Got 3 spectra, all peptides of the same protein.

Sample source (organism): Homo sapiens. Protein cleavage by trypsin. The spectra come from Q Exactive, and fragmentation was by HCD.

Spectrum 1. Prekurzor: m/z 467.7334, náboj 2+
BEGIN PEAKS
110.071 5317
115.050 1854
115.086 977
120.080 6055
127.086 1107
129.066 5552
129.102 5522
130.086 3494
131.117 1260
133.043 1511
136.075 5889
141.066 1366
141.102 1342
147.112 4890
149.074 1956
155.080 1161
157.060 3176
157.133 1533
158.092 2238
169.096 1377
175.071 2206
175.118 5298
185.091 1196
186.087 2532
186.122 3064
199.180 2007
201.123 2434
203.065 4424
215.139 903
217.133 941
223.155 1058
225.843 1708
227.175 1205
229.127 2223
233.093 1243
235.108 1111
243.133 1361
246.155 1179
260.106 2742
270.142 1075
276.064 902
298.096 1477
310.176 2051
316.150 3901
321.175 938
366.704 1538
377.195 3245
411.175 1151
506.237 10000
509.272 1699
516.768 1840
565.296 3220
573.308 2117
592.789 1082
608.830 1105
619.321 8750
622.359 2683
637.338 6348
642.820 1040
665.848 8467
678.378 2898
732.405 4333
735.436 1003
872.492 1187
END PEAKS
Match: SDLLEMAR 0.99
Peaks accounted for:
BEGIN PEAKS
110.071 5317 <unknown>
115.050 1854 <unknown>
115.086 977 <unknown>
120.080 6055 <unknown>
127.086 1107 <unknown>
129.066 5552 <unknown>
129.102 5522 <unknown>
130.086 3494 <unknown>
131.117 1260 <unknown>
133.043 1511 <unknown>
136.075 5889 <unknown>
141.066 1366 <unknown>
141.102 1342 <unknown>
147.112 4890 <unknown>
149.074 1956 <unknown>
155.080 1161 <unknown>
157.060 3176 <unknown>
157.133 1533 <unknown>
158.092 2238 <y1-NH3+>
169.096 1377 <unknown>
175.071 2206 <a2+>
175.118 5298 <y1+>
185.091 1196 <unknown>
186.087 2532 <unknown>
186.122 3064 <unknown>
199.180 2007 <unknown>
201.123 2434 <unknown>
203.065 4424 <b2+>
215.139 903 <unknown>
217.133 941 <unknown>
223.155 1058 <unknown>
225.843 1708 <unknown>
227.175 1205 <unknown>
229.127 2223 <y2-NH3+>
233.093 1243 <unknown>
235.108 1111 <unknown>
243.133 1361 <unknown>
246.155 1179 <y2+>
260.106 2742 <unknown>
270.142 1075 <unknown>
276.064 902 <unknown>
298.096 1477 <unknown>
310.176 2051 <unknown>
316.150 3901 <b3+>
321.175 938 <unknown>
366.704 1538 <y6++>
377.195 3245 <y3+>
411.175 1151 <unknown>
506.237 10000 <y4+>
509.272 1699 <unknown>
516.768 1840 <unknown>
565.296 3220 <unknown>
573.308 2117 <unknown>
592.789 1082 <unknown>
608.830 1105 <unknown>
619.321 8750 <y5+>
622.359 2683 <unknown>
637.338 6348 <unknown>
642.820 1040 <unknown>
665.848 8467 <unknown>
678.378 2898 <unknown>
732.405 4333 <y6+>
735.436 1003 <unknown>
872.492 1187 <unknown>
END PEAKS

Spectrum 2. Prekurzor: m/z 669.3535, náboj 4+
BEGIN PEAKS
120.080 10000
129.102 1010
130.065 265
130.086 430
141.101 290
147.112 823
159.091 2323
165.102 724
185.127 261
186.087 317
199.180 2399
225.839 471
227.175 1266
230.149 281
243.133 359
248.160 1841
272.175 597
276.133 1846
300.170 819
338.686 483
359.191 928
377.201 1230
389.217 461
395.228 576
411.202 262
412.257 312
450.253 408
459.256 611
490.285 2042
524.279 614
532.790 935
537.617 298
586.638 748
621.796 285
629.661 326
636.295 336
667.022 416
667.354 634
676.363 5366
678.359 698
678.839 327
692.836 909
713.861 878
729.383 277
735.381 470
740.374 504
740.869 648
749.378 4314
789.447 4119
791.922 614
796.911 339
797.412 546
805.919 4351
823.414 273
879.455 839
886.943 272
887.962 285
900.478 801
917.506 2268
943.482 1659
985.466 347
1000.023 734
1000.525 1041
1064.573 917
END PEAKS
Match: LLGQSQDNEKELAALFQLWLETK 0.99
Peaks accounted for:
BEGIN PEAKS
120.080 10000 <imm(F)>
129.102 1010 <y1-H2O+>
130.065 265 <unknown>
130.086 430 <y1-NH3+>
141.101 290 <unknown>
147.112 823 <y1+>
159.091 2323 <imm(W)>
165.102 724 <unknown>
185.127 261 <int(LA)>
186.087 317 <int(GQ)>
199.180 2399 <a2+>
225.839 471 <unknown>
227.175 1266 <b2+>
230.149 281 <y2-H2O+>
243.133 359 <int(EL)>
248.160 1841 <y2+>
272.175 597 <int(LW-CO)>
276.133 1846 <int(FQ)>
300.170 819 <int(LW)>
338.686 483 <y5++>
359.191 928 <y3-H2O+>
377.201 1230 <y3+>
389.217 461 <int(LFQ)>
395.228 576 <y6++>
411.202 262 <unknown>
412.257 312 <b4+>
450.253 408 <y7-H2O++>
459.256 611 <y7++>
490.285 2042 <y4+>
524.279 614 <y8-NH3++>
532.790 935 <y8++>
537.617 298 <unknown>
586.638 748 <unknown>
621.796 285 <b11++>
629.661 326 <unknown>
636.295 336 <unknown>
667.022 416 <unknown>
667.354 634 <unknown>
676.363 5366 <y5+>
678.359 698 <unknown>
678.839 327 <unknown>
692.836 909 <unknown>
713.861 878 <b13++>
729.383 277 <unknown>
735.381 470 <unknown>
740.374 504 <b14-H2O++>
740.869 648 <b14-NH3++>
749.378 4314 <b14++>
789.447 4119 <y6+>
791.922 614 <unknown>
796.911 339 <b15-H2O++>
797.412 546 <b15-NH3++>
805.919 4351 <b15++>
823.414 273 <unknown>
879.455 839 <b16++>
886.943 272 <unknown>
887.962 285 <unknown>
900.478 801 <y7-NH3+>
917.506 2268 <y7+>
943.482 1659 <b17++>
985.466 347 <unknown>
1000.023 734 <b18++>
1000.525 1041 <b18++ isotope>
1064.573 917 <y8+>
END PEAKS

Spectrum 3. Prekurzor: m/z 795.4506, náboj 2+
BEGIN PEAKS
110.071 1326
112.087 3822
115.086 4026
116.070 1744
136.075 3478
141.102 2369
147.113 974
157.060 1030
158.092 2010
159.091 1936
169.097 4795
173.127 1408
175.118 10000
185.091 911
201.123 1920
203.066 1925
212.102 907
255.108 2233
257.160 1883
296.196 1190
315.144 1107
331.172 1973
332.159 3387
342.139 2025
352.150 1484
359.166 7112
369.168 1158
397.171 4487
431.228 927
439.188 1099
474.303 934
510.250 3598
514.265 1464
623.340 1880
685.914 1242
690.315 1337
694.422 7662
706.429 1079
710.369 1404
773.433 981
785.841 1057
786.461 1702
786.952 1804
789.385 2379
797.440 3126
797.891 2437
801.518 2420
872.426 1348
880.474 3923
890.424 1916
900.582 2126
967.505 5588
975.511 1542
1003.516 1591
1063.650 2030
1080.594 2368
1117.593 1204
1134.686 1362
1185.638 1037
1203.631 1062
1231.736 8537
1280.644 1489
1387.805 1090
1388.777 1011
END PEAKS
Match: SDRPAYVTILSLVR 0.99
Peaks accounted for:
BEGIN PEAKS
110.071 1326 <unknown>
112.087 3822 <imm(R-NH3)>
115.086 4026 <unknown>
116.070 1744 <unknown>
136.075 3478 <imm(Y)>
141.102 2369 <int(PA-CO)>
147.113 974 <unknown>
157.060 1030 <unknown>
158.092 2010 <y1-NH3+>
159.091 1936 <unknown>
169.097 4795 <int(PA)>
173.127 1408 <int(VT-CO)>
175.118 10000 <y1+>
185.091 911 <unknown>
201.123 1920 <int(VT)>
203.066 1925 <b2+>
212.102 907 <unknown>
255.108 2233 <unknown>
257.160 1883 <y2-NH3+>
296.196 1190 <unknown>
315.144 1107 <unknown>
331.172 1973 <a3+>
332.159 3387 <int(PAY)>
342.139 2025 <b3-NH3+>
352.150 1484 <unknown>
359.166 7112 <b3+>
369.168 1158 <unknown>
397.171 4487 <unknown>
431.228 927 <int(PAYV)>
439.188 1099 <b4-NH3+>
474.303 934 <y4+>
510.250 3598 <unknown>
514.265 1464 <unknown>
623.340 1880 <unknown>
685.914 1242 <y12-NH3++>
690.315 1337 <b6+>
694.422 7662 <y12++>
706.429 1079 <unknown>
710.369 1404 <unknown>
773.433 981 <unknown>
785.841 1057 <unknown>
786.461 1702 <unknown>
786.952 1804 <unknown>
789.385 2379 <b7+>
797.440 3126 <unknown>
797.891 2437 <unknown>
801.518 2420 <y7+>
872.426 1348 <b8-H2O+>
880.474 3923 <unknown>
890.424 1916 <unknown>
900.582 2126 <y8+>
967.505 5588 <unknown>
975.511 1542 <unknown>
1003.516 1591 <b9+>
1063.650 2030 <y9+>
1080.594 2368 <unknown>
1117.593 1204 <unknown>
1134.686 1362 <y10+>
1185.638 1037 <unknown>
1203.631 1062 <b11+>
1231.736 8537 <y11+>
1280.644 1489 <unknown>
1387.805 1090 <unknown>
1388.777 1011 <unknown>
END PEAKS

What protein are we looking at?
Nuclear factor related to kappa-B-binding protein (NFRKB, Q6P4R8).

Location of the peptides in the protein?
SDLLEMAR (155-162), LLGQSQDNEKELAALFQLWLETK (460-482), SDRPAYVTILSLVR (571-584).

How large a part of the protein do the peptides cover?
They account for 45 of the protein's 1299 residues (3%).